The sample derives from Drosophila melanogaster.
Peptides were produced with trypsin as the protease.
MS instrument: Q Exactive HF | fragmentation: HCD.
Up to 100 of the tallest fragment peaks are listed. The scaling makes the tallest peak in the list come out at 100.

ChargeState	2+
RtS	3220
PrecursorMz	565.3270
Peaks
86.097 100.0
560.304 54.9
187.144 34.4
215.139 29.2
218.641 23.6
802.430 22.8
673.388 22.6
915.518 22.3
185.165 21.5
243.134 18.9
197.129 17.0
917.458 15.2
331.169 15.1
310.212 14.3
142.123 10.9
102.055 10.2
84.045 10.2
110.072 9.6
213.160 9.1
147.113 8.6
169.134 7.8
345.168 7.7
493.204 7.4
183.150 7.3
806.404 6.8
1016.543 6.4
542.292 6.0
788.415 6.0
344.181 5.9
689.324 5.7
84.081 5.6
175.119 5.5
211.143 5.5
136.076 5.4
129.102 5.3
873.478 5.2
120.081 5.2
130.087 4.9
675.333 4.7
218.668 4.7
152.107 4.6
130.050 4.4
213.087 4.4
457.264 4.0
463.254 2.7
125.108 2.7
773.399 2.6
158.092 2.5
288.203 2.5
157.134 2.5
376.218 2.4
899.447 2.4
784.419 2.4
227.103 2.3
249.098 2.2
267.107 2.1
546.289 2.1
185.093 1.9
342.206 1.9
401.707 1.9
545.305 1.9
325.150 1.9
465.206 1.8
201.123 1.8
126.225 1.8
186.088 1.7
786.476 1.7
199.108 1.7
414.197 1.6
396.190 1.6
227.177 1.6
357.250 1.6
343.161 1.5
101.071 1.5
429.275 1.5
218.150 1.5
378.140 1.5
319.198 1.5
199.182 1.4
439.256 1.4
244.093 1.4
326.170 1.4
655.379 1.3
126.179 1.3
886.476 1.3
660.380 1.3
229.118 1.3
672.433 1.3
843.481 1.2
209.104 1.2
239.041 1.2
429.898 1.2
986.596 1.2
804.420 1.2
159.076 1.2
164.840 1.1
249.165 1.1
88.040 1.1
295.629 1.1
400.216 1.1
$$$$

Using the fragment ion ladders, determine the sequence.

Given a precursor m/z of 565.3270 and a charge of 2+, the neutral mass equals 1128.639 Da.

y-ion series, C-terminus onward, starting at 19.018 (water plus a proton):
y1 147.113: +128.095 = K
y2 218.150: +71.037 = A
y3 319.198: +101.048 = T
y4 376.218: +57.020 = G
y5 463.254: +87.036 = S
y6 560.304: +97.050 = P
y7 673.388: +113.084 = L/I
y8 802.430: +129.042 = E
y9 915.518: +113.088 = L/I
From the last y ion to the intact peptide (MH+): 214.13 = a gap that could be L/I + T

b ladder from the N-terminus, baseline proton = 1.007:
b2 215.139: +214.132 = a gap that could be L/I + T
b4 457.264: +242.125 = a gap that could be E + L/I, or K + N

Putting the steps together: <214.132>LELPSGTAK. This is not a full sequence. I and L are not distinguished.

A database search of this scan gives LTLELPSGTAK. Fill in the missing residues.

The gap of 214.132 is LT, calculated 214.132.
Total: 1128.639 Da calculated, 1128.639 Da from the precursor.

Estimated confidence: 99%
Assigned peaks:
| m/z | ion |
|---|---|
| 147.113 | y1 |
| 218.150 | y2 |
| 319.198 | y3 |
| 376.218 | y4 |
| 463.254 | y5 |
| 560.304 | y6 |
| 673.388 | y7 |
| 802.430 | y8 |
| 915.518 | y9 |
| 215.139 | b2 |
| 457.264 | b4 |
| 129.102 | y1-H2O |
| 130.087 | y1-NH3 |
| 201.123 | y2-NH3 |
| 542.292 | y6-H2O |
| 655.379 | y7-H2O |
| 784.419 | y8-H2O |
| 197.129 | b2-H2O |
| 310.212 | b3-H2O |
| 439.256 | b4-H2O |
| 187.144 | a2 |
| 159.076 | internal GT |
| 183.150 | internal LP-CO |
| 185.093 | internal PS |
| 211.143 | internal LP |
| 243.134 | internal LE |
| 326.170 | internal TLE-H2O |
| 343.161 | internal PSGT |
| 344.181 | internal TLE |
| 414.197 | internal PSGTA |
| 84.045 | immonium E-H2O |
| 84.081 | immonium K-NH3 |
| 86.097 | immonium L/I |
| 102.055 | immonium E |